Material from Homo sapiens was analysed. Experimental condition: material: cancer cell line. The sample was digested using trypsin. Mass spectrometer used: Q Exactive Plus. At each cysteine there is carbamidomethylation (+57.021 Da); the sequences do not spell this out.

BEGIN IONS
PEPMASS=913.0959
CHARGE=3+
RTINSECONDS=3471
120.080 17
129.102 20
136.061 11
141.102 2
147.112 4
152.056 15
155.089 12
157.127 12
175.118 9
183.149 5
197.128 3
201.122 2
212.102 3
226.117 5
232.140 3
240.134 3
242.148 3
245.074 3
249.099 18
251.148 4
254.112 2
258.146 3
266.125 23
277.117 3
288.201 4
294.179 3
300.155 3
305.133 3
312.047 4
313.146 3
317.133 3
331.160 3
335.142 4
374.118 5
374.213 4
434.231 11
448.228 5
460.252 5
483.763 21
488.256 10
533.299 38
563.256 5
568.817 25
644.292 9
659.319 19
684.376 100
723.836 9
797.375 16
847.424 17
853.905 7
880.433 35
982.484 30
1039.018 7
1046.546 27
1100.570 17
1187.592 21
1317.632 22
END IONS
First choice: HQS[Phospho]LDLGSLLFEGCSNSKPVNAAGR (prob. 0.99)
Precursor error: -1.2 ppm; Explained intensity: 62%; Backbone bonds with an ion: 13 of 24; Protein match: Tyrosine-protein phosphatase non-receptor type 22 (PTPN22, Q9Y2R2); Species: Homo sapiens; Neutral mass: 2736.266 Da
Peak identities:
y1 175.118
y2 232.140
y4 374.213
y5 488.256
y7 684.376
y11 1100.570
y13 1317.632
y13++ 659.319
y14++ 723.836
y15++ 797.375
y16++ 853.905
y19++ 982.484
y20++ 1039.018
b2 266.125
y23-H3PO4++ 1187.592
b2-NH3 249.099
b3-H3PO4 335.142
b4-H3PO4 448.228
b5-H3PO4 563.256
b10-H3PO4 1046.546
p-H3PO4+++ 880.433
internal PV 197.128
internal SL 201.122
internal LGS-H2O 240.134
internal LGS 258.146
internal FE 277.117
Imm-F 120.080